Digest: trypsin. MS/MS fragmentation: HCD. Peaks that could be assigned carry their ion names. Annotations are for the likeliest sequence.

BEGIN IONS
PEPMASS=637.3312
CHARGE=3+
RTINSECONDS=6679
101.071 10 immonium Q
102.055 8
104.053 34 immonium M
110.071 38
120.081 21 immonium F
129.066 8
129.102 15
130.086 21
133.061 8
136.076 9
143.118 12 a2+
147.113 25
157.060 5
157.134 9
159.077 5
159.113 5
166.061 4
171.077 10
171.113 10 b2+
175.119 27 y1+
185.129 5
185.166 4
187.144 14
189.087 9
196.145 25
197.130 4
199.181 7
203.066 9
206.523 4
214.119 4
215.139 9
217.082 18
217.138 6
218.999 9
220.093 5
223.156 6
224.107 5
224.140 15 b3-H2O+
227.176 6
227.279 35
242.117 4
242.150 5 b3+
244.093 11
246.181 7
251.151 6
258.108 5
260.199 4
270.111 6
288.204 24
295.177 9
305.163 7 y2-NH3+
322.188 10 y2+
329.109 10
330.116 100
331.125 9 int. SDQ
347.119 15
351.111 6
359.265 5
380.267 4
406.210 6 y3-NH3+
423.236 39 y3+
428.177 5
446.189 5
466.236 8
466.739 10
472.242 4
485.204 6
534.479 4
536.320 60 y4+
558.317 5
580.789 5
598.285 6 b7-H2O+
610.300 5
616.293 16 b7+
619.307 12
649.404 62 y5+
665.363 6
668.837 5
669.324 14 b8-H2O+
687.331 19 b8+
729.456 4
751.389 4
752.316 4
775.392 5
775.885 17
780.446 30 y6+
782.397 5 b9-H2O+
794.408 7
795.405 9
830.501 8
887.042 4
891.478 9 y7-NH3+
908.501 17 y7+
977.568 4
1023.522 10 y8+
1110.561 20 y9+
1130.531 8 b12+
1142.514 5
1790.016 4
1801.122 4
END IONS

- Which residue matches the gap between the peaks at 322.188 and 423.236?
  A gap of 101.048 fits threonine (T), residue mass 101.048.

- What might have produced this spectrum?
  IGASATDALSDQMLITFR [99%]

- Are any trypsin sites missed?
  Count: 0.

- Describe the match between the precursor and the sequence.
  The m/z should be 637.3278 in theory, so the error is +5.4 ppm.

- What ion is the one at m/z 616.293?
  The peak at m/z 616.293 is b7+: the first 7 residues (IGASATD), charge 1+.

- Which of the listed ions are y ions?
  y1, y2, y3, y4, y5, y6, y7, y8 and y9.